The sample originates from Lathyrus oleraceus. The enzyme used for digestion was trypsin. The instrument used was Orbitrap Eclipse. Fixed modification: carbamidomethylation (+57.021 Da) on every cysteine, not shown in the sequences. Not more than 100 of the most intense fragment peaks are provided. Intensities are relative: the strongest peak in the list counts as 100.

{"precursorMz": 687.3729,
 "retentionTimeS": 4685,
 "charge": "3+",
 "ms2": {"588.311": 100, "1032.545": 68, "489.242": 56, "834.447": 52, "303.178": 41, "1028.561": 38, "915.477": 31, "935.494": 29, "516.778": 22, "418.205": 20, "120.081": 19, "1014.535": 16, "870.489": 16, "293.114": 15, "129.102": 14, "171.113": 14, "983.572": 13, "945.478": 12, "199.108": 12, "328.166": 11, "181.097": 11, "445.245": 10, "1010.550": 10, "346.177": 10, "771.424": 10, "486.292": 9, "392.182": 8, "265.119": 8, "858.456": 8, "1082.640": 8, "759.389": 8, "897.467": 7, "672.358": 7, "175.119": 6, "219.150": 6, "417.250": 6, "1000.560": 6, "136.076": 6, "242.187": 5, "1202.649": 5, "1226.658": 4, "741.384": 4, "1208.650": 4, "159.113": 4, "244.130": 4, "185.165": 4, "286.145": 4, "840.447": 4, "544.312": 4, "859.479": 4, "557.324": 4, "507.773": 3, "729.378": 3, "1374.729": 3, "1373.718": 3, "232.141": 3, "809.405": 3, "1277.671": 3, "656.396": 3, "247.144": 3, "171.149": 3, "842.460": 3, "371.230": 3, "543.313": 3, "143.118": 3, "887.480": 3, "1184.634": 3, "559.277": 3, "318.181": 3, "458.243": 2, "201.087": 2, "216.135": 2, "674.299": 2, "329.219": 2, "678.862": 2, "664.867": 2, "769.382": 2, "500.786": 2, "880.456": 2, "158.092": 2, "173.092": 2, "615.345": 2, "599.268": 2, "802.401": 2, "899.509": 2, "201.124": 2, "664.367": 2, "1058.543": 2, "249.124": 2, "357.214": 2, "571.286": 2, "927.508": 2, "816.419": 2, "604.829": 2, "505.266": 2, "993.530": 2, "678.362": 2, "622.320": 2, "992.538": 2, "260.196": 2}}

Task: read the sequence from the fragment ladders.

The 3+ precursor at m/z 687.3729 corresponds to a neutral mass of 2059.097 Da.

With water plus a proton (19.018) as the starting point, the y ladder from the C-terminus reads:
y1 175.119: +156.101 = R
y2 232.141: +57.022 = G
y3 303.178: +71.037 = A
y4 418.205: +115.027 = D
y5 489.242: +71.037 = A
y6 588.311: +99.069 = V
y8 834.447: +246.136 = a gap that could be F + V
y9 935.494: +101.047 = T
y10 1032.545: +97.051 = P
y12 1202.649: +170.104 = a gap that could be A + V, or G + L/I
Taking the last y ion from MH+ leaves 857.46 = an unresolved gap

b ions, from the N-terminus, starting at a proton (1.007):
b2 242.187: +241.180 = a gap that could be K + L/I
b3 371.230: +129.043 = E
b5 543.313: +172.083 = a gap that could be A + T
b6 672.358: +129.045 = E
b7 759.389: +87.031 = S
b8 858.456: +99.067 = V
b9 915.477: +57.021 = G
b10 1028.561: +113.084 = L/I
b12 1226.658: +198.097 = a gap that could be P + T
b13 1373.718: +147.060 = F

Joining the ladders at b 1373.718 and y 588.311: 99.08 = V

Reading, N- to C-terminus: [241.180]E[172.083]ESVGLPTFVVADAGR (unresolved stretches are given as masses). Mass does not tell L from I, so L stands for either.

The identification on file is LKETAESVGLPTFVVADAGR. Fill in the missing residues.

- LK: calculated 241.179, observed 241.180
- TA: calculated 172.085, observed 172.083
Peptide mass: 2059.095 Da (calculated).

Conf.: almost certain, 99%
What each peak is: y1 (175.119), y2 (232.141), y3 (303.178), y4 (418.205), y5 (489.242), y6 (588.311), y8 (834.447), y9 (935.494), y10 (1032.545), y10²⁺ (516.778), y12 (1202.649), b2 (242.187), b3 (371.230), b5 (543.313), b6 (672.358), b7 (759.389), b8 (858.456), b9 (915.477), b9²⁺ (458.243), b10 (1028.561), b12 (1226.658), b13 (1373.718), y1-NH3 (158.092), y6-NH3 (571.286), y6-NH3²⁺ (286.145), y10-H2O (1014.535), y10-H2O²⁺ (507.773), y12-H2O (1184.634), b6-NH3²⁺ (328.166), b7-H2O (741.384), b8-H2O (840.447), b9-H2O (897.467), b10-H2O (1010.550), b12-H2O (1208.650), b12-H2O²⁺ (604.829), b13-H2O²⁺ (678.362), b13-NH3²⁺ (678.862), a9 (887.480), int(GL-CO) (143.118), int(GL) (171.113), int(TA) (173.092), int(PT-H2O) (181.097), int(PT) (199.108), int(AE) (201.087), int(FV-CO) (219.150), int(SVG) (244.130), int(FV) (247.144), int(TF) (249.124), int(PTF) (346.177), int(SVGL) (357.214), int(FVVA) (417.250), int(PTFV) (445.245), int(PTFVV) (544.312), imm. F (120.081), b13 13C (1374.729)